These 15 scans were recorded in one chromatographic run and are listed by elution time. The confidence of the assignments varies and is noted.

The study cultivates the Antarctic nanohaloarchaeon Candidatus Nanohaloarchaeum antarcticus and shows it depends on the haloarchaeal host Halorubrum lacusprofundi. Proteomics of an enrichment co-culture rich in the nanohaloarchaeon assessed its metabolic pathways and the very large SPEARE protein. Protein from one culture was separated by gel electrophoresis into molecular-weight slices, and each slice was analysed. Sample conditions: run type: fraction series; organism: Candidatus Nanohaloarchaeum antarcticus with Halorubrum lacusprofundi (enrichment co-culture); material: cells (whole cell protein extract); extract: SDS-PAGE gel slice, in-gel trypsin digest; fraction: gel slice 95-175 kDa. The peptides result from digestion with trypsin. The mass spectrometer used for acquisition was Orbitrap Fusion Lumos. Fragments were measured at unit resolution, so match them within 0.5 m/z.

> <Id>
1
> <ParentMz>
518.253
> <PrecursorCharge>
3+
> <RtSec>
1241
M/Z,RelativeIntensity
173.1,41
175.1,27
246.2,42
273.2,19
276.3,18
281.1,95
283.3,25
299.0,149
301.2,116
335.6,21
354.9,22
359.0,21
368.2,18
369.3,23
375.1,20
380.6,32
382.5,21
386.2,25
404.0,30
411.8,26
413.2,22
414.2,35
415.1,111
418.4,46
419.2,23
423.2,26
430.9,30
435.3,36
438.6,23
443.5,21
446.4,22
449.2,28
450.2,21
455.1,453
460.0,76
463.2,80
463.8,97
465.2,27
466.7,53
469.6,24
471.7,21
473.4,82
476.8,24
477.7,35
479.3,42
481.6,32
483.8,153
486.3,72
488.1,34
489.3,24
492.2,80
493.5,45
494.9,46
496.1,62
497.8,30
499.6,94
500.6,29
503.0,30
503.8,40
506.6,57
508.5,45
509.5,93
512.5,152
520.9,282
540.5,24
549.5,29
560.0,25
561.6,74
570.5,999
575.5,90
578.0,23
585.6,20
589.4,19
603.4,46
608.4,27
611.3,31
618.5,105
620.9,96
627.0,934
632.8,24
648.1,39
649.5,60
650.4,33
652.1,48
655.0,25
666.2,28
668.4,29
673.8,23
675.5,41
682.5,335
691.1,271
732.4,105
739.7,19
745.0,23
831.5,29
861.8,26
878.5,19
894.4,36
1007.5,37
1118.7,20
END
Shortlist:
  GDQIVDAH[Carbamidomethyl]REEAR [0.35]
  GDQIVDAHRE[Carbamidomethyl]EAR [0.30]
  GDQIVDAHREE[Carbamidomethyl]AR [0.05]
  something else [0.30]
Assignments (first sequence):
173.1 → b2
175.1 → y1
246.2 → y2
273.2 → a3
301.2 → b3
375.1 → y3
414.2 → b4
463.2 → y7++
499.6 → y12+++
520.9 → y8++
570.5 → y9++
627.0 → y10++
691.1 → y11++

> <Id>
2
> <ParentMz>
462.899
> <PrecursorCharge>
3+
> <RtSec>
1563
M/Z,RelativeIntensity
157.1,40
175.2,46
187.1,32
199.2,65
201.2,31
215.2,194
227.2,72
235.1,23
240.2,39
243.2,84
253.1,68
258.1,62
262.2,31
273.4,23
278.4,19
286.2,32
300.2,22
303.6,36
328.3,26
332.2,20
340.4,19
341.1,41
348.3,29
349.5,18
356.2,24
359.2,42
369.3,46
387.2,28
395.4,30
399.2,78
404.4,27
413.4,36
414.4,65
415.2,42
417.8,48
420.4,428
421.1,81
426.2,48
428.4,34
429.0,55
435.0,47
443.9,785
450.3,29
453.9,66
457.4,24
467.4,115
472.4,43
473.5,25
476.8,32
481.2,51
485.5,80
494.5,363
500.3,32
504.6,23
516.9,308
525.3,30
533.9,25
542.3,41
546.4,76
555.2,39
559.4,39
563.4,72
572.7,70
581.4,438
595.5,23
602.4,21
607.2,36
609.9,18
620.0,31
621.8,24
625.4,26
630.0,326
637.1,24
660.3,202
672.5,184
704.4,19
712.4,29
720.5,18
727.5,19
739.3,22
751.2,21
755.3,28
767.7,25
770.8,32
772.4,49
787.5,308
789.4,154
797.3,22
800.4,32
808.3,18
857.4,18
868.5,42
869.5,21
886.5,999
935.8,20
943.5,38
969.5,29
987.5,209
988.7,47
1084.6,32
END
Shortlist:
  IEGVTPENFHSR as its M+1 isotope [0.99]
Backbone bonds with an ion: 8 of 11
Assignments:
175.2 → y1
215.2 → a2
243.2 → b2
262.2 → y2
300.2 → b3
421.1 → b8++
443.9 → y7++
494.5 → y8++ or b9++
500.3 → b5
546.4 → y4
660.3 → y5
789.4 → y6
886.5 → y7
987.5 → y8 or b9

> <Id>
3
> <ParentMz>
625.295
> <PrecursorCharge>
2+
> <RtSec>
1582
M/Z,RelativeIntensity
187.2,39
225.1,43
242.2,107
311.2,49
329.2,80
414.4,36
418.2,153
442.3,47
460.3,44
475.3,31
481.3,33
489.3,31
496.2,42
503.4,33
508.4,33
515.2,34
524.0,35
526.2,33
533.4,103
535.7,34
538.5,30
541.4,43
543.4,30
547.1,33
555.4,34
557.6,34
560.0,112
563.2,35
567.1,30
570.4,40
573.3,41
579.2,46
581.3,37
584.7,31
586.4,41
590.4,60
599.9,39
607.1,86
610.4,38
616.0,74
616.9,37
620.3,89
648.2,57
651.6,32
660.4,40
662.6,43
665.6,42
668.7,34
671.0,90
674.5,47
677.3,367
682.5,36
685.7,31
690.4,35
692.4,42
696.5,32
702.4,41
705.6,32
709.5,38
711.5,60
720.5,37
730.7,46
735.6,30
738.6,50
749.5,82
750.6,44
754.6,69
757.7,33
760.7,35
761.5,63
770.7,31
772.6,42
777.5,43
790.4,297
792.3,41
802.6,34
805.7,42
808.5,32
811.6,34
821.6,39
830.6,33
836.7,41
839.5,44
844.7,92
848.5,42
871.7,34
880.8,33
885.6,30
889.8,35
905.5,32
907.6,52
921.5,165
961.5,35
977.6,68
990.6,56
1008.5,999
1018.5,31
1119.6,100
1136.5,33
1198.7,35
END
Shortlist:
  IQSMLGSN[Deamidated]GGER [0.99]
Backbone bonds with an ion: 8 of 11
Assignments:
225.1 → b2-NH3
242.2 → b2
311.2 → b3-H2O
329.2 → b3
418.2 → y4
442.3 → b4-H2O
460.3 → b4
515.2 → y5-H2O
533.4 → y5
555.4 → b5-H2O
560.0 → y11-H2O++
573.3 → b5
620.3 → y6
677.3 → y7
790.4 → y8
921.5 → y9
990.6 → y10-H2O
1008.5 → y10
1119.6 → y11-NH3
1136.5 → y11

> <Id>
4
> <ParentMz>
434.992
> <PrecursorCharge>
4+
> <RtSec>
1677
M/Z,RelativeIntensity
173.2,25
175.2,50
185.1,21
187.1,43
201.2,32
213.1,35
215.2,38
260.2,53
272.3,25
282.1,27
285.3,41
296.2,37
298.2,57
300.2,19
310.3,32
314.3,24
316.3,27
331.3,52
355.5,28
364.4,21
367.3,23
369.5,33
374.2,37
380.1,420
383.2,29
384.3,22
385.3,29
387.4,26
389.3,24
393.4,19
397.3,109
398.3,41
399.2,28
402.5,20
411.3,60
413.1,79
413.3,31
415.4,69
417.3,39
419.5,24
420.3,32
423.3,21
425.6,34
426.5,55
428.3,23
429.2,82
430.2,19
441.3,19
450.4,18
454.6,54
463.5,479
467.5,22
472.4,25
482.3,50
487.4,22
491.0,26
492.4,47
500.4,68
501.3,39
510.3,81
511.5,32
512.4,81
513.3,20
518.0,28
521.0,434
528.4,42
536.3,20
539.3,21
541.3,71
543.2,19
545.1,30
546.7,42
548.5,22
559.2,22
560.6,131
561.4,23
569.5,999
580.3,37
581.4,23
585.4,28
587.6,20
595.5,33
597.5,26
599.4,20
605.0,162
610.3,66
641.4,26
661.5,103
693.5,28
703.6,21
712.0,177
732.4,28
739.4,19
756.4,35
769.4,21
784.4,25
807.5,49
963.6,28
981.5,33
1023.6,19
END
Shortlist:
  VTLTLAPDSQLHERR as its M+1 isotope [0.99]
Backbone bonds with an ion: 10 of 14
Assignments:
175.2 → y1
201.2 → b2
331.3 → y2
380.1 → y9+++
397.3 → b4-H2O or b8-H2O++
415.4 → b4
463.5 → y7++
510.3 → b5-H2O
511.5 → b5-H2O M+1
521.0 → y8++
528.4 → b5
560.6 → y9-H2O++
569.5 → y9++
597.5 → y4
605.0 → y10++
661.5 → y11++
712.0 → y12++

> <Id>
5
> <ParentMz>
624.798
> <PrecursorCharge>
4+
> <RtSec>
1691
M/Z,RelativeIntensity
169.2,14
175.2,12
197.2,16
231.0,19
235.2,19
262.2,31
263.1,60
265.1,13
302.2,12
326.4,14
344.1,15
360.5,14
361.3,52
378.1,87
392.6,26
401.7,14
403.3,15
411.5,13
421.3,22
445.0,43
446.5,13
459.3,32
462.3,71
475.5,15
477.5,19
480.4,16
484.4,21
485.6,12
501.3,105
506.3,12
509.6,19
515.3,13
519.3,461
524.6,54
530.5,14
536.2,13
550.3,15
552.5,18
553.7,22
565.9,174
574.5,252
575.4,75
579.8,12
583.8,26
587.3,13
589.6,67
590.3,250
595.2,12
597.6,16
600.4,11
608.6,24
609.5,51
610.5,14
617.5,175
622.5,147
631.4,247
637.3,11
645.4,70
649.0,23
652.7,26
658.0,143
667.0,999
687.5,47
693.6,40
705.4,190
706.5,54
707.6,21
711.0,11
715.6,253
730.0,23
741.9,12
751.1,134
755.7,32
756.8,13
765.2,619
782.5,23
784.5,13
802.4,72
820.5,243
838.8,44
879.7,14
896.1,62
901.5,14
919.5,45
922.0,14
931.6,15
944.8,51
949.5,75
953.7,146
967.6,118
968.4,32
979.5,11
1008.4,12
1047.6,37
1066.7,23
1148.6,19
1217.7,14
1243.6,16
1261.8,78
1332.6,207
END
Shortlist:
  DGTHYHAHQTIAPVFDDAGTVSR as its M+1 isotope [0.99]
Backbone bonds with an ion: 14 of 22
Assignments:
262.2 → y2
361.3 → y3
462.3 → y4
484.4 → y9++
501.3 → y5-H2O
519.3 → y5
590.3 → y6
622.5 → b11-H2O++
631.4 → b11++
658.0 → b12-H2O++
667.0 → b12++
687.5 → y7-H2O
705.4 → y7
706.5 → y7 M+1
715.6 → b13++
765.2 → b14++
782.5 → b7
802.4 → y8-H2O
820.5 → y8
896.1 → b16++
919.5 → b8
949.5 → y9-H2O
953.7 → b17++
967.6 → y9
968.4 → y9 M+1
1047.6 → b9
1066.7 → y10
1261.8 → b11
1332.6 → b12

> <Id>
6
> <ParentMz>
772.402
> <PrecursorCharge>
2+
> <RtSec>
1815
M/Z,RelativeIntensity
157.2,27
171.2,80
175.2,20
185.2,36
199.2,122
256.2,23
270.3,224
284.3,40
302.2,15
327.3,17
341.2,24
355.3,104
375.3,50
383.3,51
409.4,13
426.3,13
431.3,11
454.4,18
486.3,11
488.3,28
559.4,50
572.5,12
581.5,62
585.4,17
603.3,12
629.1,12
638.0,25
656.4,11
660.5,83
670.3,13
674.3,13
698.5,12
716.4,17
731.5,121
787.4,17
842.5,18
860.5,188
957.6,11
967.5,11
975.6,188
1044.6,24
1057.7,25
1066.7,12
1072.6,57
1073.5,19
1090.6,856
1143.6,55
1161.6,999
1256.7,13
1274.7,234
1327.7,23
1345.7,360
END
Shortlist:
  VVALAN[Deamidated]DEATAIAER [0.99]
Backbone bonds with an ion: 12 of 14
Assignments:
157.2 → y1-H2O
171.2 → a2
175.2 → y1
199.2 → b2
270.3 → b3
355.3 → a4
375.3 → y3
383.3 → b4
454.4 → b5
488.3 → y4
559.4 → y5
581.5 → y11++
638.0 → y12++
660.5 → y6
731.5 → y7
842.5 → y8-H2O
860.5 → y8
967.5 → b10-H2O
975.6 → y9
1072.6 → y10-H2O
1090.6 → y10
1143.6 → y11-H2O
1161.6 → y11
1274.7 → y12
1327.7 → y13-H2O
1345.7 → y13

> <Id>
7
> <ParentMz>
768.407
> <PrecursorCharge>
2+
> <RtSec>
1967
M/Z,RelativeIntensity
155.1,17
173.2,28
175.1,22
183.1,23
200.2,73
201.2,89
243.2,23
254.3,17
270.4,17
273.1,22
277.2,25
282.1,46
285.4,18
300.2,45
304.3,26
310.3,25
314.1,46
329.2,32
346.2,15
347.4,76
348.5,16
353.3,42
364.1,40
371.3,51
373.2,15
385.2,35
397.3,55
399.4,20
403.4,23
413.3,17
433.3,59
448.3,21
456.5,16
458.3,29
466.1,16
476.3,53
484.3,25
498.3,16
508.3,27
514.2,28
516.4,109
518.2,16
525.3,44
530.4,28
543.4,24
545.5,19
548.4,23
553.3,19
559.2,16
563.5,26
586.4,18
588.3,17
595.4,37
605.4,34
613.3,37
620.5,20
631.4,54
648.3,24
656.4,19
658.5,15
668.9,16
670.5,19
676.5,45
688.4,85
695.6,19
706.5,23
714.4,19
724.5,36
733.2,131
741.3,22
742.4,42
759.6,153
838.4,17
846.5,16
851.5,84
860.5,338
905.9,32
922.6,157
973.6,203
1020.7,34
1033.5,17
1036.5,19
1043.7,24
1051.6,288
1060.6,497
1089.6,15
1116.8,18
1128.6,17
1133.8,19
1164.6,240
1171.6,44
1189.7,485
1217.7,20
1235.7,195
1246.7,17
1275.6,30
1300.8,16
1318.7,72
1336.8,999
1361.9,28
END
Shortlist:
  AKFESLTAD[Carbamidomethyl]LIDR [0.70]
  something else [0.30]
Assignments:
175.1 → y1
183.1 → b2-NH3
200.2 → b2
273.1 → y2-NH3
329.2 → b3-H2O
347.4 → b3
385.2 → y3-H2O
403.4 → y3
448.3 → a4
458.3 → b4-H2O
476.3 → b4
516.4 → y4
563.5 → b5
595.4 → y10++
676.5 → b6
688.4 → y5
733.2 → y12++
742.4 → y6-NH3
860.5 → y7
973.6 → y8
1020.7 → b9
1060.6 → y9
1171.6 → y10-H2O
1189.7 → y10
1246.7 → b11
1318.7 → y11-H2O
1336.8 → y11
1361.9 → b12

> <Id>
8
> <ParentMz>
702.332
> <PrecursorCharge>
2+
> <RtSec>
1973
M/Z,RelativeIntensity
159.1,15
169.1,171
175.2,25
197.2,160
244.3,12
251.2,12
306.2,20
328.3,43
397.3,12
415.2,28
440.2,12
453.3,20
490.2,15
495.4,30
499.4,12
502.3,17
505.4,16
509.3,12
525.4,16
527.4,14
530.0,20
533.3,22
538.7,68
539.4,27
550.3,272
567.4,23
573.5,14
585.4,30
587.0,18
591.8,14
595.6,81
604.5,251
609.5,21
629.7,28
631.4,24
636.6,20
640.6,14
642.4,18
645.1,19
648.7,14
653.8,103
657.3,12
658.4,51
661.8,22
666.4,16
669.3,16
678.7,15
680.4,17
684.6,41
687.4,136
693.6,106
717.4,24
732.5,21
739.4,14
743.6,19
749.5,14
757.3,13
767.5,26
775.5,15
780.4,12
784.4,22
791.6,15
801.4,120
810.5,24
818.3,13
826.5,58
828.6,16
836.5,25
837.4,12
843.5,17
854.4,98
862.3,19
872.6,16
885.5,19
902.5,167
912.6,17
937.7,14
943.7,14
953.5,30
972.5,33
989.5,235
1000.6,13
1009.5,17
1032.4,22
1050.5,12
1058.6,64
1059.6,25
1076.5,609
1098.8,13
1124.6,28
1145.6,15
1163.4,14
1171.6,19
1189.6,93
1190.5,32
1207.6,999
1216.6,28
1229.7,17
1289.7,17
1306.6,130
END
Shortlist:
  PVMSSTNHPFMR [0.99]
Backbone bonds with an ion: 10 of 11
Assignments:
169.1 → a2
175.2 → y1
197.2 → b2
306.2 → y2
328.3 → b3
415.2 → b4
495.4 → y8++
533.3 → y4-NH3
550.3 → y4
585.4 → b6-H2O
595.6 → y10-H2O++
604.5 → y10++
653.8 → y11++
687.4 → y5
693.6 → precursor-H2O++
717.4 → b7
784.4 → y6-NH3
801.4 → y6
826.5 → a8
836.5 → b8-H2O
854.4 → b8
902.5 → y7
972.5 → y8-NH3
989.5 → y8
1058.6 → y9-H2O
1076.5 → y9
1189.6 → y10-H2O
1207.6 → y10
1306.6 → y11

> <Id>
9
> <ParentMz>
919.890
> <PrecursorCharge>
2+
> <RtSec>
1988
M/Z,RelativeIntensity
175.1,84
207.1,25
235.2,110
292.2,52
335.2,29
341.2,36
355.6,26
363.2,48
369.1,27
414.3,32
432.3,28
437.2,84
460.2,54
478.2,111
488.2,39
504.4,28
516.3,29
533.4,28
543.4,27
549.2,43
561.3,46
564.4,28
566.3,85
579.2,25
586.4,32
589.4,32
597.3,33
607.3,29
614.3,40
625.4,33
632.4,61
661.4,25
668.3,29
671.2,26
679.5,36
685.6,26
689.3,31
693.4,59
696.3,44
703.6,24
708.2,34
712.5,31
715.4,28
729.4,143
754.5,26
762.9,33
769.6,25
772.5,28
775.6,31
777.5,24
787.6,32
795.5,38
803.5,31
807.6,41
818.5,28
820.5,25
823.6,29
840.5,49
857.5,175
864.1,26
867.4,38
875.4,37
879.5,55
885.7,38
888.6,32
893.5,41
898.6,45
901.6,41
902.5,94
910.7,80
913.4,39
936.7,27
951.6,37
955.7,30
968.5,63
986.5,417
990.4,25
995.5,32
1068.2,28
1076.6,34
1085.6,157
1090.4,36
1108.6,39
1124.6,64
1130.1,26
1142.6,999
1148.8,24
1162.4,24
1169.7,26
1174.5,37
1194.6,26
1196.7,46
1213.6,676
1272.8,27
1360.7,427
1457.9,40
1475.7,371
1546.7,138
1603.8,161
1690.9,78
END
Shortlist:
  M[Oxidation]SGADFAGVEQYEFDR as its M+1 isotope [0.99]
Backbone bonds with an ion: 14 of 15
Assignments:
175.1 → y1
207.1 → a2
235.2 → b2
292.2 → b3
335.2 → a4
363.2 → b4
437.2 → y3
460.2 → b5-H2O
478.2 → b5
566.3 → y4
597.3 → a6
625.4 → b6
668.3 → a7
696.3 → b7
729.4 → y5
840.5 → y6-NH3
857.5 → y6
968.5 → y7-H2O
986.5 → y7
1085.6 → y8
1124.6 → y9-H2O
1142.6 → y9
1196.7 → y10-NH3
1213.6 → y10
1360.7 → y11
1475.7 → y12
1546.7 → y13
1603.8 → y14
1690.9 → y15

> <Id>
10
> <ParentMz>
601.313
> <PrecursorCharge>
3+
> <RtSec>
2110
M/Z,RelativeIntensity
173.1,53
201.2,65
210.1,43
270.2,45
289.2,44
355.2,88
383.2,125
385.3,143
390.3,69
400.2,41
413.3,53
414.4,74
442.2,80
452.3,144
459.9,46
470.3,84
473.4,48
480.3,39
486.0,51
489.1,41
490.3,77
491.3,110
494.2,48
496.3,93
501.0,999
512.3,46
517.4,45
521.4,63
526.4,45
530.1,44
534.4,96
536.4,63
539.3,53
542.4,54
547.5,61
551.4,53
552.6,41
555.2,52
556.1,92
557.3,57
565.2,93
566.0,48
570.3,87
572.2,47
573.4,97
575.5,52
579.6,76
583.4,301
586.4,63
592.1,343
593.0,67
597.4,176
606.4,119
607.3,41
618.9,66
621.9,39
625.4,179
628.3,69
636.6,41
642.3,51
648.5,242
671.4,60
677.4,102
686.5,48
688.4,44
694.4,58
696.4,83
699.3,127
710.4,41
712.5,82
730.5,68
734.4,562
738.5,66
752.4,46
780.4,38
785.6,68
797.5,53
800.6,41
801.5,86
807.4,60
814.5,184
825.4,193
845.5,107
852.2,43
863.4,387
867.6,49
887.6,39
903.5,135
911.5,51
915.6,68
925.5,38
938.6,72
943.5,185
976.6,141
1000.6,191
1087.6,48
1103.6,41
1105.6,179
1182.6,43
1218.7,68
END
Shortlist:
  LSPGDIIEIEGADTTAAK as its M+1 isotope [0.99]
Backbone bonds with an ion: 13 of 17
Assignments:
270.2 → a3
289.2 → y3
355.2 → b4
390.3 → y4
452.3 → b5-H2O
470.3 → b5
491.3 → y5
534.4 → b10++
583.4 → b6
606.4 → y6
607.3 → y6 M+1
677.4 → y7
696.4 → b7
734.4 → y8
752.4 → y15++
825.4 → b8
863.4 → y9
938.6 → b9
976.6 → y10
1105.6 → y11
1218.7 → y12

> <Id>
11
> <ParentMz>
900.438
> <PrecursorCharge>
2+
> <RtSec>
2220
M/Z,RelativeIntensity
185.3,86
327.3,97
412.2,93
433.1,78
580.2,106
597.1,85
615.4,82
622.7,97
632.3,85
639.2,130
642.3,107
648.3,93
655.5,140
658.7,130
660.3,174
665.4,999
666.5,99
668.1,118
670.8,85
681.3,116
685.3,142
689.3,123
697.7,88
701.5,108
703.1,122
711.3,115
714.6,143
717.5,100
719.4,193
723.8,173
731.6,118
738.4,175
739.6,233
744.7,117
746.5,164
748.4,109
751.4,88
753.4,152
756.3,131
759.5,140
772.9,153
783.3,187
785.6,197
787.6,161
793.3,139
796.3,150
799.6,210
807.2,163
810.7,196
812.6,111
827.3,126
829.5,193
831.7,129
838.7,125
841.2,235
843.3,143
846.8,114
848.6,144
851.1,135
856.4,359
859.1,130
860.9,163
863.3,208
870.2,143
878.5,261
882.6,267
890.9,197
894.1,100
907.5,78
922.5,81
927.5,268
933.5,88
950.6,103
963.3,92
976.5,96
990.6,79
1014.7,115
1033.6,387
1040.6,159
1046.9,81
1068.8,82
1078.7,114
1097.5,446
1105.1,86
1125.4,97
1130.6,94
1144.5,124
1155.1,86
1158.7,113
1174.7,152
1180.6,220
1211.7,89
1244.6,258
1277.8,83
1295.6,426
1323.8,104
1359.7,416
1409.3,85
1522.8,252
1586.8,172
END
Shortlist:
  VLGGIDFGLM[Oxidation]DPETYR as its M+1 isotope [0.99]
Backbone bonds with an ion: 8 of 15
Assignments:
327.3 → b4
665.4 → y5
666.5 → y5 M+1
759.5 → b8
890.9 → precursor-H2O++
927.5 → y7
1040.6 → y8
1097.5 → y9
1244.6 → y10
1359.7 → y11
1586.8 → y14

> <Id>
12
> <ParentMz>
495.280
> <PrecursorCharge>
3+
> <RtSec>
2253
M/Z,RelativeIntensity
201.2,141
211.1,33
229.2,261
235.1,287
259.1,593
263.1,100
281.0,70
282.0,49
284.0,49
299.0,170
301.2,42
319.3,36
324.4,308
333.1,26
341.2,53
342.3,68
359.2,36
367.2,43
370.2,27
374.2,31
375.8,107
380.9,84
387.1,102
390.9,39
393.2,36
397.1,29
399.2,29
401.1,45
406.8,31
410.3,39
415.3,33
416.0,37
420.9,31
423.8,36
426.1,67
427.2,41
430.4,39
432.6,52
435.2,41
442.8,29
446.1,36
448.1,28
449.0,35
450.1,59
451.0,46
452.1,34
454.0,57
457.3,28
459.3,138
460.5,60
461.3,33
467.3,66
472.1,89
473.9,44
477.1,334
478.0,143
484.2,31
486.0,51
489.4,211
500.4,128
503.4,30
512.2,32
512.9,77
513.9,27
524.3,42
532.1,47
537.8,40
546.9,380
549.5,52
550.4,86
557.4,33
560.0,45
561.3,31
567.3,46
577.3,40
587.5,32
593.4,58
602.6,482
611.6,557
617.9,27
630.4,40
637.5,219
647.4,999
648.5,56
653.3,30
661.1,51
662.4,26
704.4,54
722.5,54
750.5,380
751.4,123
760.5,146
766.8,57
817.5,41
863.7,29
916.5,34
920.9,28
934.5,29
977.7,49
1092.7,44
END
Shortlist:
  YVEN[Deamidated]GGILHLVLR [0.98]
Backbone bonds with an ion: 8 of 12
Assignments:
235.1 → a2
263.1 → b2
375.8 → y6++
387.1 → y3
500.4 → y4
546.9 → y10++
611.6 → y11++
637.5 → y5
750.5 → y6
751.4 → y6 M+1
863.7 → y7
977.7 → y9
1092.7 → y10

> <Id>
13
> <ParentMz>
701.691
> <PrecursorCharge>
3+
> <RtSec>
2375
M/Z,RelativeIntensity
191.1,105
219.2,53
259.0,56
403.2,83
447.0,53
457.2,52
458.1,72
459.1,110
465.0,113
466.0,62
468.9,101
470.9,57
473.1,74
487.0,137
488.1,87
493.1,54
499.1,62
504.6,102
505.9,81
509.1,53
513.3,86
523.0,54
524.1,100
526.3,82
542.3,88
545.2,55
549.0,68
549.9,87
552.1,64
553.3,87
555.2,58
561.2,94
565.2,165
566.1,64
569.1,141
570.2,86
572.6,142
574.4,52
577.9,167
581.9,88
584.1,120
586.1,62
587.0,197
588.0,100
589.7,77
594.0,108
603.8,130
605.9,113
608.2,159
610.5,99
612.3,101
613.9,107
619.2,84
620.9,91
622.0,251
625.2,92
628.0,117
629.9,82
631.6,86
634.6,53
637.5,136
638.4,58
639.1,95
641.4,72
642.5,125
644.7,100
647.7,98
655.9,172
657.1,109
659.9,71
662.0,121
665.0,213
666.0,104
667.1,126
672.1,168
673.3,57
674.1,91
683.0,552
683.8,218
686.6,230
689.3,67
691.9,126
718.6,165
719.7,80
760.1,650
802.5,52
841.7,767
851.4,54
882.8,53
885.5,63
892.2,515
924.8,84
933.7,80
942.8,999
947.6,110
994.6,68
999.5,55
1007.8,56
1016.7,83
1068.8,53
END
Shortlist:
  AFTTYFELINLAEERER as its M+1 isotope [0.99]
Backbone bonds with an ion: 6 of 16
Assignments:
191.1 → a2
219.2 → b2
403.2 → b4-H2O
584.1 → b5
622.0 → y10++
686.6 → y11++
760.1 → y12++
841.7 → y13++
885.5 → y7-NH3
892.2 → y14++
942.8 → y15++

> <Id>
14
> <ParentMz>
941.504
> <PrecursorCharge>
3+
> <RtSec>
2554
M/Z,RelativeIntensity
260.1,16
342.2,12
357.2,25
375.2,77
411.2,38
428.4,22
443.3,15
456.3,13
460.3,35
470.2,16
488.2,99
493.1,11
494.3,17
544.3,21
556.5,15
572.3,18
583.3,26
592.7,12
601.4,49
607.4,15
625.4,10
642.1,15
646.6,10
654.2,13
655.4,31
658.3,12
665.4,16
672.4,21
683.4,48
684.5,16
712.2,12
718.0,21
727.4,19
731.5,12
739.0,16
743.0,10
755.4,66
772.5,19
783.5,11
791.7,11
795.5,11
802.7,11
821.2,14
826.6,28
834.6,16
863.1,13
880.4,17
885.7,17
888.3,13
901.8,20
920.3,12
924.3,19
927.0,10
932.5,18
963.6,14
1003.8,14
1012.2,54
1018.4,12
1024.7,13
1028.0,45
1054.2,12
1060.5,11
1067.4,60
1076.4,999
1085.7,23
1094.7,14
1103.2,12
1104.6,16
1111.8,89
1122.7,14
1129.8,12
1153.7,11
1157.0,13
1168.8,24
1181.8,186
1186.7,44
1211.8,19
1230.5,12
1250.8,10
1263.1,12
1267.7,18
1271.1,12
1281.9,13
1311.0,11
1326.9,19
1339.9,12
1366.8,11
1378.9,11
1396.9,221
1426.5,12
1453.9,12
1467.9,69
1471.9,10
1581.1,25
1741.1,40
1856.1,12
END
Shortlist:
  [Carbamidomethyl]-TTDILAPPTDC[Carbamidomethyl]LAPITAELVEAGLRK [0.60]
  TTD[Carbamidomethyl]ILAPPTDC[Carbamidomethyl]LAPITAELVEAGLRK [0.10]
  something else [0.30]
Assignments (first sequence):
357.2 → b3-H2O
375.2 → b3
488.2 → b4
544.3 → y5
583.3 → b5-H2O
601.4 → b5
655.4 → y6-H2O
672.4 → b6
718.0 → y20+++
755.4 → y7-NH3
1076.4 → y20++
1085.7 → y10
1111.8 → y21++
1168.8 → y11-H2O
1186.7 → y11
1396.9 → y13
1467.9 → y14
1581.1 → y15
1741.1 → y16

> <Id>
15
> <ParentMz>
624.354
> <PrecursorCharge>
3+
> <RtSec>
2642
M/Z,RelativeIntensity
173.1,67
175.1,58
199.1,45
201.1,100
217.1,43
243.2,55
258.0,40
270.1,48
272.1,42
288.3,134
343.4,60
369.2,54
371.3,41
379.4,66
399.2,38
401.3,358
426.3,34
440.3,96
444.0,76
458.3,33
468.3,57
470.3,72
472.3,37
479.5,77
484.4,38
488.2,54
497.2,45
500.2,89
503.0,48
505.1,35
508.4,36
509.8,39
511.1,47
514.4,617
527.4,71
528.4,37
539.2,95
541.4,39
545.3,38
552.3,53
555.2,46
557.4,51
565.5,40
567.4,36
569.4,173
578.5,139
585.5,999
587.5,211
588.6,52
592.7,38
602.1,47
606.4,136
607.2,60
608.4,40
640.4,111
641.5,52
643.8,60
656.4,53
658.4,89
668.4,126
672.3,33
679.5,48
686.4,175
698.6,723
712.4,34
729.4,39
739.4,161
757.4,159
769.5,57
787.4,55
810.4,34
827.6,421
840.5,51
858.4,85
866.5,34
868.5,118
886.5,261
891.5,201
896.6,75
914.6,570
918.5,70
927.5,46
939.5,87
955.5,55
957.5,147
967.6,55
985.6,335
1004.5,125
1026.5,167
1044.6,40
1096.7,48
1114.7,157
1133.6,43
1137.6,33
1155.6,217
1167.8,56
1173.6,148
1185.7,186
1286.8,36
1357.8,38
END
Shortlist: no peptide assigned